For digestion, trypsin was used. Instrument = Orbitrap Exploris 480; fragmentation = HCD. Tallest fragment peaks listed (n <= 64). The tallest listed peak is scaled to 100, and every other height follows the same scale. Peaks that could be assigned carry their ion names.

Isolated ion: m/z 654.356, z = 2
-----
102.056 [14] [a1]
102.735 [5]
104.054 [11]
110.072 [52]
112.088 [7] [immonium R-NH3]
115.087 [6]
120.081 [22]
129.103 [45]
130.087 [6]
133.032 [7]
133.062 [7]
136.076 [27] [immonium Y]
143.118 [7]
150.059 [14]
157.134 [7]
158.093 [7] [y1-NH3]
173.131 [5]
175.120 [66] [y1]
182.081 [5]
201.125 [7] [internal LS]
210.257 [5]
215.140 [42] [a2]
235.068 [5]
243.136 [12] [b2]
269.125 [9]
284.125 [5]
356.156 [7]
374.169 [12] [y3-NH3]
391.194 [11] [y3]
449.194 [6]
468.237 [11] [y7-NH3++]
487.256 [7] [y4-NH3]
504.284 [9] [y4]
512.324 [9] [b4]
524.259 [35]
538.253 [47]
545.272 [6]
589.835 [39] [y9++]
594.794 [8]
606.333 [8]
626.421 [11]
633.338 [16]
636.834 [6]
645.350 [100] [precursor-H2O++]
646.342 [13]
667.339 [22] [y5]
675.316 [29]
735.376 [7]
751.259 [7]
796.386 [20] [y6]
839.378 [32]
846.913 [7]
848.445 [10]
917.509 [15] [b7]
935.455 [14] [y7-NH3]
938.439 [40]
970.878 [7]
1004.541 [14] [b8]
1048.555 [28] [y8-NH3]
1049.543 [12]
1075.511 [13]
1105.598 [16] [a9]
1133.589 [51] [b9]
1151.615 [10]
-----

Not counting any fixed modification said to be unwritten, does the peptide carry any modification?
None to report.

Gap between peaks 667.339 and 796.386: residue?
The residue matching the gap of 129.047 is glutamate (E), residue mass 129.043.

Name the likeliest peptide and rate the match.
EILREYLSER (99%)

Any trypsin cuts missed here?
The count is 1, after R4.

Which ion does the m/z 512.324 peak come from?
The peak at m/z 512.324 comes from b4, that is, the first 4 residues (EILR), charge 1+.

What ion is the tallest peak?
The signal at m/z 645.350 corresponds to precursor-H2O++, namely the whole peptide after loss of water.